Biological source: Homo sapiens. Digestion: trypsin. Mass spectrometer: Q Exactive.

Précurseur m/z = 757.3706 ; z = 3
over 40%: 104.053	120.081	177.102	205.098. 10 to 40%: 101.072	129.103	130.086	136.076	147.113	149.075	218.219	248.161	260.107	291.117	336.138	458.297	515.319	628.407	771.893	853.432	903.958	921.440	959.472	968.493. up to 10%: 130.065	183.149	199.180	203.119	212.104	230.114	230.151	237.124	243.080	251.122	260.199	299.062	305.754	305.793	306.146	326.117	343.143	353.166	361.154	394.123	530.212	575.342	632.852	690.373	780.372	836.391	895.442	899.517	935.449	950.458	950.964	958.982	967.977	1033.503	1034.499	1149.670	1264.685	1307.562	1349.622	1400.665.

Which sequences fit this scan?
- GFMQTYYDDHLRDLGPLTK (0.99)

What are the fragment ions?
104.05 is imm. M, 177.10 is a2, 120.08 is imm. F, 205.10 is b2, 129.10 is y1-H2O, 260.11 is int. MQ, 147.11 is y1, 903.96 is y15 2+, 248.16 is y2, 136.08 is imm. Y, 628.41 is y6, 336.14 is b3, 959.47 is y16-NH3 2+, 853.43 is y14 2+, 130.09 is y1-NH3, 101.07 is imm. Q, 458.30 is y4, 515.32 is y5, 771.89 is y13 2+, 230.11 is int. QT, 575.34 is y10 2+, 895.44 is y15-NH3 2+, 1149.67 is y10, 632.85 is y11 2+, 967.98 is y16 2+, 361.15 is int. MQT, 212.10 is int. QT-H2O, 1033.50 is y17 2+, 958.98 is y16-H2O 2+, 230.15 is y2-H2O, 343.14 is int. MQT-H2O, 899.52 is y8, 690.37 is y12 2+, 1264.69 is y11, 394.12 is int. YDD

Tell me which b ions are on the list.
b2 and b3.

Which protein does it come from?
Apolipoprotein C-IV (APOC4, P55056), residues 80 to 98.

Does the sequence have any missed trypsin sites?
1 found, after R12.